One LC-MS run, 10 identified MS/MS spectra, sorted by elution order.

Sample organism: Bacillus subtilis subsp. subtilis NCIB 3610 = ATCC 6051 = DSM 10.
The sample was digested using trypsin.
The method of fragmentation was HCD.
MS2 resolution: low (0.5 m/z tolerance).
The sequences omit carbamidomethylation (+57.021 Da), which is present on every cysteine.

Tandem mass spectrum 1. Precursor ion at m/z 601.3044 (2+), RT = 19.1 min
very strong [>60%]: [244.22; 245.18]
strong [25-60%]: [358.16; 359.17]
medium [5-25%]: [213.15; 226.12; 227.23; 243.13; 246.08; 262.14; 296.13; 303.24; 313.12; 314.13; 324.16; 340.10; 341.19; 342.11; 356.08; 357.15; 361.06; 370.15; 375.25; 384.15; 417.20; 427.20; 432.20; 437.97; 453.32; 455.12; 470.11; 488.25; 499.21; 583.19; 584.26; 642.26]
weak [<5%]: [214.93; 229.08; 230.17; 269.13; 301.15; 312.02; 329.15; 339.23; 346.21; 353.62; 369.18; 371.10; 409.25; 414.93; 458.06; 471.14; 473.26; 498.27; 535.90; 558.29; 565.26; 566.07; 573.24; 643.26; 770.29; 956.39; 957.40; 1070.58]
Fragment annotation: y2 303.24, y5 642.26, y8 956.39, y9 1070.58, b3 361.06, b2-NH3 229.08, y5 M+1 643.26
Likeliest peptide: MNDAQPLEKR
Est. probability: 0.90
Precursor error: +1.8 ppm
Share of listed intensity explained: 7%
Backbone bonds with an ion: 5 of 9
Protein: Protein-arginine kinase (mcsB, P37570)
Precursor neutral mass: 1200.594 Da

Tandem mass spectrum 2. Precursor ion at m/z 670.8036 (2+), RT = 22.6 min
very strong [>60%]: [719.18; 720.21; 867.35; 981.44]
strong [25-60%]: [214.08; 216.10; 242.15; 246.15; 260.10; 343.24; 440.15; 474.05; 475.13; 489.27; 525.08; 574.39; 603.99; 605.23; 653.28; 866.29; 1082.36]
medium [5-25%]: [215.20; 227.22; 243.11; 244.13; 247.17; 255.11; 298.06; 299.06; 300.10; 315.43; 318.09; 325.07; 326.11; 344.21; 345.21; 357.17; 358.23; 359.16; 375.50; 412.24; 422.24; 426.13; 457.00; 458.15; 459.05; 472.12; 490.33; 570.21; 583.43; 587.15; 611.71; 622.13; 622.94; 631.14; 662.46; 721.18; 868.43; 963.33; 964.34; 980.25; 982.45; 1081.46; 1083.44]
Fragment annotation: y2 246.15, y4 489.27, y5 603.99, y6 719.18, y7 866.29, y8 980.25, y9 1081.46, b3 260.10, b6 622.13, y3-H2O 357.17, y4-NH3 472.12, y5-NH3 587.15, y8-NH3 963.33, b3-H2O 242.15, b5-H2O 457.00
Likeliest peptide: TGTTNFDDNEVK
Est. probability: 0.99
Precursor error: +2.6 ppm
Share of listed intensity explained: 28%
Backbone bonds with an ion: 7 of 11
Protein: Penicillin-binding protein 1A/1B (ponA, P39793)
Precursor neutral mass: 1339.593 Da

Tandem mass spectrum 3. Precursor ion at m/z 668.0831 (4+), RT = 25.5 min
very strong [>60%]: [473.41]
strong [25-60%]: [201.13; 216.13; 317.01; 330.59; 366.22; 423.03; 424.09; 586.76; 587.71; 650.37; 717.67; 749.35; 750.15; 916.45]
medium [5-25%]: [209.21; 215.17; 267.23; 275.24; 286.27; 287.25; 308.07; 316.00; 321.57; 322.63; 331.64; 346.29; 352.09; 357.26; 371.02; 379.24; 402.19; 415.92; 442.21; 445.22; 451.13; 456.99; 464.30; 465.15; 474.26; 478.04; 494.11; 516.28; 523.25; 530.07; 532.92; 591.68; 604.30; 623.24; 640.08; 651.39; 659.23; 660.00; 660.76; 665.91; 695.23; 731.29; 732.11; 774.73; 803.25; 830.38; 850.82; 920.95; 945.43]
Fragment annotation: y2 275.24, y3 346.29, y5 604.30, y7 803.25, y8 916.45, y13++ 749.35, b2 216.13, b3 287.25, b5 523.25, b6++ 330.59, b7 731.29, b7++ 366.22, b8 830.38, b8++ 415.92, b9 945.43, b9++ 473.41, b11++ 586.76, b4 or b12+++ 424.09
Likeliest peptide: TNAHVHAVDINPAM[Oxidation]HEIAQEEAKK
Est. probability: 0.99
Precursor error: +0.2 ppm
Share of listed intensity explained: 40%
Backbone bonds with an ion: 13 of 23
Protein: Uncharacterized protein YxbB (yxbB, P46326)
Precursor neutral mass: 2668.303 Da

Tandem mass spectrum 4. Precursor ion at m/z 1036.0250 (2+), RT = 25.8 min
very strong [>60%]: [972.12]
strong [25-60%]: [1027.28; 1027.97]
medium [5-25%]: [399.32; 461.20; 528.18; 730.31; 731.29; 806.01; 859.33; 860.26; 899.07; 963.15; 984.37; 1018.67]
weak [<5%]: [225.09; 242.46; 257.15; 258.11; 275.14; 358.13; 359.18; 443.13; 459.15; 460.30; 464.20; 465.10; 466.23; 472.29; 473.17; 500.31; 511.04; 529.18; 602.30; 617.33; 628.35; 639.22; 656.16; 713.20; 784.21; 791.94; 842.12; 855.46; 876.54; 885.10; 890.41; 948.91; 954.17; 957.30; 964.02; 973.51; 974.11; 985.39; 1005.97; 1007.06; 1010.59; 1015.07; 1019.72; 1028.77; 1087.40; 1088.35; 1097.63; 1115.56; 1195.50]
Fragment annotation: y4 461.20, y6 730.31, y7 859.33, y9 1087.40, b3 399.32, b4 528.18, b5 656.16, b6 784.21, b7 855.46, b8 984.37, b13++ 806.01, b15++ 899.07, b16++ 963.15, y2-NH3 258.11, y6-NH3 713.20, y16-H2O++ 948.91, b10-NH3 1195.50, precursor-H2O++ 1027.28, precursor-NH3++ 1027.97, b4 M+1 529.18, y6 M+1 731.29, y7 M+1 860.26, b8 M+1 985.39, y9 M+1 1088.35
Likeliest peptide: RIEEQQAELDEIRGEQK
Est. probability: 0.99
Precursor error: +0.6 ppm
Share of listed intensity explained: 53%
Backbone bonds with an ion: 11 of 16
Protein: Peptide chain release factor 2 (prfB, P28367)
Precursor neutral mass: 2070.035 Da

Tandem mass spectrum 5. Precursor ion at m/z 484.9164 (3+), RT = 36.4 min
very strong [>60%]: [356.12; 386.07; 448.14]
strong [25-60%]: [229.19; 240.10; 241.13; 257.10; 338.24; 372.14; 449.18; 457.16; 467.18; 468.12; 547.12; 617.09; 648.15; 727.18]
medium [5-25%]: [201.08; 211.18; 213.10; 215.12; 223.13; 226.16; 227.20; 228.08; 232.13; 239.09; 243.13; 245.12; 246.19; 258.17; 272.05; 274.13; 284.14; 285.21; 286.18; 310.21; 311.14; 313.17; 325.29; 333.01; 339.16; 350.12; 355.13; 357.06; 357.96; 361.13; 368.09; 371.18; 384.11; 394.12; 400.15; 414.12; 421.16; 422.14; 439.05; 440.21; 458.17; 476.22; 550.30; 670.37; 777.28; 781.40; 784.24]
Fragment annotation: y2 232.13, y3 361.13, y4 448.14, y6 648.15, y7 777.28, b3-H2O 240.10, b4-H2O 311.14, y5 or b11++ 547.12, y4 M+1 449.18
Likeliest peptide: GVTAIAYETVSEGR
Est. probability: 0.90
Precursor error: +1.2 ppm
Share of listed intensity explained: 18%
Backbone bonds with an ion: 5 of 13
Protein: Alanine dehydrogenase (ald, Q08352)
Precursor neutral mass: 1451.727 Da

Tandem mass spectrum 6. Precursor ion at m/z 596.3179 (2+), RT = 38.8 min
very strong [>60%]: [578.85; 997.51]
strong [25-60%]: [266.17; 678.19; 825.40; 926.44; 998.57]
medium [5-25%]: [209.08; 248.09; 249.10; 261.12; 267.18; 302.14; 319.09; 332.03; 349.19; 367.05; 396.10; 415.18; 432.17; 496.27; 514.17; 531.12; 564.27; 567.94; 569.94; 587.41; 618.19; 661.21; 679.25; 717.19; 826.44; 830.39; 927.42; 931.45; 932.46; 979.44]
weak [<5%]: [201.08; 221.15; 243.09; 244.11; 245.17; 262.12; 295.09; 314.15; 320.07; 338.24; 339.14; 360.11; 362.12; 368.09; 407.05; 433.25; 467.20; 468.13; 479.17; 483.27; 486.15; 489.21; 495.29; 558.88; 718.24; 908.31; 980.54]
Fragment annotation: y2 262.12, y3 319.09, y4 432.17, y5 531.12, y6 678.19, y7 825.40, y8 926.44, y9 997.51, y10++ 567.94, b4 367.05, b5 514.17, b6 661.21, y2-H2O 244.11, y3-NH3 302.14, y4-NH3 415.18, y9-H2O 979.44, b3-H2O 248.09, b4-H2O 349.19, a5 486.15, y5++ or b3 266.17, precursor-H2O++ 587.41, y4 M+1 433.25, y6 M+1 679.25, y7 M+1 826.44, y8 M+1 927.42, y9 M+1 998.57
Likeliest peptide: GHATFFVLGSR
Est. probability: 0.99
Precursor error: +1.3 ppm
Share of listed intensity explained: 64%
Backbone bonds with an ion: 9 of 10
Protein: Peptidoglycan-N-acetylmuramic acid deacetylase PdaC (pdaC, O34798)
Precursor neutral mass: 1190.621 Da

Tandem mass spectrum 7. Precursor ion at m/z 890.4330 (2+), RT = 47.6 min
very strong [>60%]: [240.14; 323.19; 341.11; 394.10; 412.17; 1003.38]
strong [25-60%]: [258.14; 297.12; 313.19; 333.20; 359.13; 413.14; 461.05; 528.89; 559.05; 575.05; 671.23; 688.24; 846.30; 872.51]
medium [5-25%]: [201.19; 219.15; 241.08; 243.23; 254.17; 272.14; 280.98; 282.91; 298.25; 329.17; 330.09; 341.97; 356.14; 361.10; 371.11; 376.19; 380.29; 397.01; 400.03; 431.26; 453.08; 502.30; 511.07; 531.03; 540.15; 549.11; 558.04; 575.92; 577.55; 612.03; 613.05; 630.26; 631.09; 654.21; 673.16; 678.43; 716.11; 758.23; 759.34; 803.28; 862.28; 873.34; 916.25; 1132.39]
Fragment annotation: y2 333.20, y3 461.05, y4 575.05, y5 688.24, y6 803.28, y7 916.25, y8 1003.38, y8++ 502.30, y9 1132.39, b2 258.14, b3 359.13, b3-H2O 341.11, b4-H2O 412.17, b5-H2O 559.05, b6-H2O 630.26, b6-NH3 631.09, b7-H2O 759.34, b8-H2O 846.30, a5 549.11, y4 M+1 575.92
Likeliest peptide: EQTAFAESIDLNQWK
Est. probability: 0.99
Precursor error: +2.2 ppm
Share of listed intensity explained: 40%
Backbone bonds with an ion: 10 of 14
Protein: Polyketide synthase PksM (pksM, P40872)
Precursor neutral mass: 1778.851 Da

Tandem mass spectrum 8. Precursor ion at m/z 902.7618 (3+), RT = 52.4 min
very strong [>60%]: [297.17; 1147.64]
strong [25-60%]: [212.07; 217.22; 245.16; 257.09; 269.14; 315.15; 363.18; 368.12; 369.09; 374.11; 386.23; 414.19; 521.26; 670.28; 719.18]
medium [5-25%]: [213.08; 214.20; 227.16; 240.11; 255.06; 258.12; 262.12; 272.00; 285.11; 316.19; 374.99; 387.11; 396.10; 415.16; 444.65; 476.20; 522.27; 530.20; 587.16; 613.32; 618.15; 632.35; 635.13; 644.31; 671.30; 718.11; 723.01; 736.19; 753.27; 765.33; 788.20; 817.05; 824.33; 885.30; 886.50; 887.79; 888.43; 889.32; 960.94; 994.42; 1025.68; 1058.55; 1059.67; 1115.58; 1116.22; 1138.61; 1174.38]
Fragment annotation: y3 363.18, y4 476.20, y5 613.32, y6 670.28, y8 888.43, y10 1058.55, y14++ 723.01, y18++ 960.94, y21+++ 765.33, b4 315.15, b5 414.19, b22++ 1116.22, b3-H2O 240.11, b4-H2O 297.17, a5 386.23, y6 M+1 671.30, y10 M+1 1059.67
Likeliest peptide: EAGGVPFEFNTIGVDDGIAM[Oxidation]GHIGMR
Est. probability: 0.99
Precursor error: +2.1 ppm
Share of listed intensity explained: 32%
Backbone bonds with an ion: 10 of 25
Protein: Dihydroxy-acid dehydratase (ilvD, P51785)
Precursor neutral mass: 2705.264 Da

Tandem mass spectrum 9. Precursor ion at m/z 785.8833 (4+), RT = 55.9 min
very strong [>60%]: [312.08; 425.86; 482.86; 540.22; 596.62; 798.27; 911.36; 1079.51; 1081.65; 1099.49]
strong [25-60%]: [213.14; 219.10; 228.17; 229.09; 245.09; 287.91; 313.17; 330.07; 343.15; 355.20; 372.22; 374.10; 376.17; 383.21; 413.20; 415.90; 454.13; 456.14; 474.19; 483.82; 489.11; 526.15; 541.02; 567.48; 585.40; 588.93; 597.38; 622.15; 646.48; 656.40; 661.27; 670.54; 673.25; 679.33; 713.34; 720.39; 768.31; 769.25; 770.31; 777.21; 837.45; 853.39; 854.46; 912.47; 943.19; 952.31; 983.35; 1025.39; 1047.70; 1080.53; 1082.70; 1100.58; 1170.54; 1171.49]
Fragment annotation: y8 983.35, b3 372.22, b6 713.34, b7++ 425.86, b8++ 482.86, b11++ 646.48, b18++ 1079.51, a2 229.09
Likeliest peptide: KQDIIDHNIDVFVM[Oxidation]GDDWEGKFDFLK
Est. probability: 0.90
Precursor error: +2.5 ppm
Share of listed intensity explained: 15%
Backbone bonds with an ion: 6 of 25
Protein: Glycerol-3-phosphate cytidylyltransferase (tagD, P27623)
Precursor neutral mass: 3139.504 Da

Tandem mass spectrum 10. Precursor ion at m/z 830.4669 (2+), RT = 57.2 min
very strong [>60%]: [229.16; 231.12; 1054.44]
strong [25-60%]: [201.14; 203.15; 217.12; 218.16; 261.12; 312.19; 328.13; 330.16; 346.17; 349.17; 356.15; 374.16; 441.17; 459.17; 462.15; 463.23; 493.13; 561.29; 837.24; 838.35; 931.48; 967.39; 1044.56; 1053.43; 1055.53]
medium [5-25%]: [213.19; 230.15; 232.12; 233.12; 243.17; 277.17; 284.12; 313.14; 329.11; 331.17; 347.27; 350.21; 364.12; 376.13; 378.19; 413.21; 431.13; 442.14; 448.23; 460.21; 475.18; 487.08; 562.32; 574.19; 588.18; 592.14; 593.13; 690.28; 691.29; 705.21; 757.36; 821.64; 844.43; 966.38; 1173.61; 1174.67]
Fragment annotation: y4 448.23, y5 561.29, y7 757.36, y8 844.43, y9 931.48, y10 1044.56, y11 1173.61, b2 261.12, b3 374.16, b4 487.08, y2-NH3 217.12, y4-NH3 431.13, b2-H2O 243.17, b3-H2O 356.15, a2 233.12, a3 346.17, a4 459.17, a5 588.18, precursor-H2O++ 821.64, y5 M+1 562.32, y11 M+1 1174.67
Likeliest peptide: EMILELSSPVITLSK
Est. probability: 0.99
Precursor error: +1.7 ppm
Share of listed intensity explained: 28%
Backbone bonds with an ion: 9 of 14
Protein: RsbT co-antagonist protein RsbRB (rsbRB, O34860)
Precursor neutral mass: 1658.919 Da